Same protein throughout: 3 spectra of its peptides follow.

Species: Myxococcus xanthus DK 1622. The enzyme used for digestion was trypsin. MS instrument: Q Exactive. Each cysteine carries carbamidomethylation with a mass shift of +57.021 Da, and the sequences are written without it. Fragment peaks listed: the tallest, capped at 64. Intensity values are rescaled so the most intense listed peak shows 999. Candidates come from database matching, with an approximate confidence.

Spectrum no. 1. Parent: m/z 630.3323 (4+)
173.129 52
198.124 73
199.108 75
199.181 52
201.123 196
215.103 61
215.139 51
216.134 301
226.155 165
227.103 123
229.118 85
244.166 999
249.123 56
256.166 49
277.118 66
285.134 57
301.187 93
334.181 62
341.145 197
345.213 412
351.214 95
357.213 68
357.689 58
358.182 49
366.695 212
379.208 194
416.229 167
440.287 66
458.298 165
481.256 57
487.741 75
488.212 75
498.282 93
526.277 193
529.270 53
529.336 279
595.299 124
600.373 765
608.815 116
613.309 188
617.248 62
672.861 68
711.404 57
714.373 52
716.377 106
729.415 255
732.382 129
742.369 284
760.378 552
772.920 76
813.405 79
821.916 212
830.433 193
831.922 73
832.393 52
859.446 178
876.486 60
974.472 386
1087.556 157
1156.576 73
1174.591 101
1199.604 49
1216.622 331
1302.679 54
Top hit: AGLHFSFVDLSKPENFEAAITPK (prob. 99%)
Peak labels: {"y2": 244.166, "y6": 600.373, "b7": 760.378, "y3": 345.213, "b9": 974.472, "y11": 1216.622, "SK internal": 216.134, "b7-H2O": 742.369, "y5": 529.336, "y7": 729.415, "b15 2+": 821.916, "PEN internal": 341.145, "LS internal": 201.123, "b4": 379.208, "y15 2+": 830.433, "b5": 526.277, "b6": 613.309, "b8": 859.446, "y4": 458.298, "y2-H2O": 226.155, "b10": 1087.556, "a7": 732.382, "b6-H2O": 595.299, "PE internal": 227.103, "y11 2+": 608.815, "y13 2+": 716.377, "b11": 1174.591, "a4": 351.214, "a5": 498.282, "DL internal": 229.118, "b15-NH3 2+": 813.405, "y14 2+": 772.920, "b9 2+": 487.741, "TP internal": 199.108, "PENF internal": 488.212, "b11-H2O": 1156.576, "SK-H2O internal": 198.124, "AAIT internal": 357.213, "y12 2+": 672.861, "y4-H2O": 440.287, "FE internal": 277.118, "VD internal": 215.103, "y8": 876.486, "y7-H2O": 711.404, "HF internal": 285.134, "FE-CO internal": 249.123, "b12": 1302.679, "LS-CO internal": 173.129, "IT internal": 215.139, "y5-H2O 2+": 256.166, "y11-NH3": 1199.604}

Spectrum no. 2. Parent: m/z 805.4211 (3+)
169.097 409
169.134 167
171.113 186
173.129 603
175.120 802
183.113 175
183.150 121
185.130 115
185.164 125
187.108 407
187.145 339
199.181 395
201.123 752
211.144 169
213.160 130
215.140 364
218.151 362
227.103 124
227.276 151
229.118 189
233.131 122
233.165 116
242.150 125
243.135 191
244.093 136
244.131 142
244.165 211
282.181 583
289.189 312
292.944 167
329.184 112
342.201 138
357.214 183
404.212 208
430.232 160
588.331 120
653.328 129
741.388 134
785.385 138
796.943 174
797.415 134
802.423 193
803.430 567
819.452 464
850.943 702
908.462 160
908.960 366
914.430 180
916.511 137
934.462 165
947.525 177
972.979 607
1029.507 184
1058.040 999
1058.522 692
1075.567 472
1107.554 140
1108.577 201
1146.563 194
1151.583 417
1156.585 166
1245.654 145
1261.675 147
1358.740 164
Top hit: LSVGIEDARDLVDDLSQALDAAK (prob. 99%)
Peak labels: {"y20 2+": 1058.040, "b2": 201.123, "y16 2+": 850.943, "y18 2+": 972.979, "a2": 173.129, "b3-H2O": 282.181, "y8": 803.430, "b11-H2O": 1151.583, "SV-H2O internal": 169.097, "SV internal": 187.108, "IE-CO internal": 215.140, "y2": 218.151, "y3": 289.189, "y4": 404.212, "y11": 1146.563, "IE internal": 243.135, "DL internal": 229.118, "GI internal": 171.113, "y19 2+": 1029.507, "b4": 357.214, "b2-H2O": 183.113, "y13": 1358.740, "y17 2+": 908.462, "y12": 1245.654, "SVG internal": 244.131, "y21 2+": 1107.554, "y9": 916.511, "b15-H2O 2+": 797.415, "LV internal": 213.160, "LV-CO internal": 185.164, "y6": 588.331, "AL internal": 185.130, "LSQ internal": 329.184}

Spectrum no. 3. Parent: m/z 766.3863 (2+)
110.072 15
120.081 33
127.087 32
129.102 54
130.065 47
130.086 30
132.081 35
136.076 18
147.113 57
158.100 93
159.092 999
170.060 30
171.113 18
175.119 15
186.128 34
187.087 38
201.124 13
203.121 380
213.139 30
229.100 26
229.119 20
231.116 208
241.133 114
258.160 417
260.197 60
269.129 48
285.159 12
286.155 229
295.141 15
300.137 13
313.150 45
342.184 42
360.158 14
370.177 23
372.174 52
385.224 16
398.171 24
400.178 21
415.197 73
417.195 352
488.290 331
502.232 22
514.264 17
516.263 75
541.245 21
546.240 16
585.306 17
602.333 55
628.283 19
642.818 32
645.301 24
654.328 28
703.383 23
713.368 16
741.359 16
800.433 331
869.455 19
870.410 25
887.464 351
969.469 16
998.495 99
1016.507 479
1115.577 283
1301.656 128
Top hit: MVWVESPTNPMLK (prob. 99%)
Peak labels: {"immonium W": 159.092, "y9": 1016.507, "VW-CO internal": 258.160, "a2": 203.121, "b3": 417.195, "y8": 887.464, "y4": 488.290, "y7": 800.433, "y10": 1115.577, "VW internal": 286.155, "b2": 231.116, "y11": 1301.656, "y9-H2O": 998.495, "b4": 516.263, "WVE internal": 415.197, "y2": 260.197, "y1": 147.113, "y5": 602.333, "y1-H2O": 129.102, "PTN internal": 313.150, "PML internal": 342.184, "y11-NH3 2+": 642.818, "y1-NH3": 130.086, "PTNPML internal": 654.328, "PM internal": 229.100, "b5": 645.301, "y6": 703.383, "WVES internal": 502.232, "PTNPM internal": 541.245, "VE internal": 229.119, "y8-H2O": 869.455, "VWVE internal": 514.264, "y5-NH3": 585.306, "VWV internal": 385.224, "PTN-H2O internal": 295.141, "VE-CO internal": 201.124}

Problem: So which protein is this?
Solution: Cys/Met metabolism PLP-dependent enzyme (MXAN_2035, Q1DAQ9).

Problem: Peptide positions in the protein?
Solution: AGLHFSFVDLSKPENFEAAITPK (112-134), MVWVESPTNPMLK (137-149), LSVGIEDARDLVDDLSQALDAAK (359-381).

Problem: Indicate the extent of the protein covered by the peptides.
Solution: The covered part amounts to 59 of 381 residues (15%).